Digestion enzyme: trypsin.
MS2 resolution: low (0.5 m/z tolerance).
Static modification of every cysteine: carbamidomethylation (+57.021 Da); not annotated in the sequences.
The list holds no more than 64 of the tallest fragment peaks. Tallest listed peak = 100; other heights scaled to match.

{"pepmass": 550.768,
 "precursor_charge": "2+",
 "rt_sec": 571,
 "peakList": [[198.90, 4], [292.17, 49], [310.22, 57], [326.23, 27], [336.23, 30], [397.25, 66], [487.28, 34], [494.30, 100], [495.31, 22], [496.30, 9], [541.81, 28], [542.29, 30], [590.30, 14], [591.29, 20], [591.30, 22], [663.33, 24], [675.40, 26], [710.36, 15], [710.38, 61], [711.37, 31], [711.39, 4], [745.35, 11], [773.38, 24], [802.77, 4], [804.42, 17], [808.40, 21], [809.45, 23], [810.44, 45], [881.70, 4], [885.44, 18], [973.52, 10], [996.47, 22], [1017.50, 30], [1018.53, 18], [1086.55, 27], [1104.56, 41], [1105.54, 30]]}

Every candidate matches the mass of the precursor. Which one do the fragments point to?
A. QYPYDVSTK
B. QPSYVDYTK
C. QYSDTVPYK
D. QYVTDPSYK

Answer: D

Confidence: 99%
Ions assigned: [(494.30, "y4"), (397.25, "y3"), (710.38, "y6"), (310.22, "y2"), (292.17, "b2"), (711.37, "y6 isotope"), (541.81, "prec-H2O++"), (773.38, "b7-H2O"), (809.45, "y7"), (591.30, "y5-H2O"), (495.31, "y4 isotope"), (590.30, "b5-NH3")]